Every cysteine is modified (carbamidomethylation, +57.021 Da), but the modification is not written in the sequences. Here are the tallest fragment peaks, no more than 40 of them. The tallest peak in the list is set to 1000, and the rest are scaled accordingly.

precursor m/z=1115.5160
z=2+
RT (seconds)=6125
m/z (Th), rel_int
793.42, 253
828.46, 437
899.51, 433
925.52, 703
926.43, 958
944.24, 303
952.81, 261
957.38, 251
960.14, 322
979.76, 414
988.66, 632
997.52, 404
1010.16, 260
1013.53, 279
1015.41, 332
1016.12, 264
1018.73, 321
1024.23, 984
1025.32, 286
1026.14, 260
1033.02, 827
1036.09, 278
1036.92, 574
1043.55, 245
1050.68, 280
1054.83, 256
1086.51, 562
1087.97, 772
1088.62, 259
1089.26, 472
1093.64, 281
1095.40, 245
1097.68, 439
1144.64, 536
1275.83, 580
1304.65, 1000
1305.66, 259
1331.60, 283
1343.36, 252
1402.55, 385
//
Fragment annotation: y9 = 926.43, y10 = 1086.51, y12 = 1331.60, y13 = 1402.55, y19++ = 1015.41, b8 = 828.46, b9 = 899.51, b10 = 1013.53, b11 = 1144.64, b12 = 1304.65, b19++ = 997.52, b20++ = 1033.02, b12 M+1 = 1305.66
Putative IDs:
1. SIADRATIANMCPEYGATAAF - 90%
Calculated mass: 2229.0194 Da
Error: -0.9 ppm
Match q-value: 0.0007
Protein match: Cytoplasmic aconitate hydratase (ACO1, P21399)
Location: 289-309
Species: Homo sapiens
Stretches of unproven order: S1-I2, A3-I8, P13-A19

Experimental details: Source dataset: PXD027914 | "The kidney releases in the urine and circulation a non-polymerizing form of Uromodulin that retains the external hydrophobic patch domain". The sample was prepared from Homo sapiens. Recorded for this sample: method: Orbitrap Fusion Lumos, chymotrypsin digest, CID. enzyme=chymotrypsin. Ion dissociation was performed by CID. Fragments were measured at unit resolution, so match them within 0.5 m/z.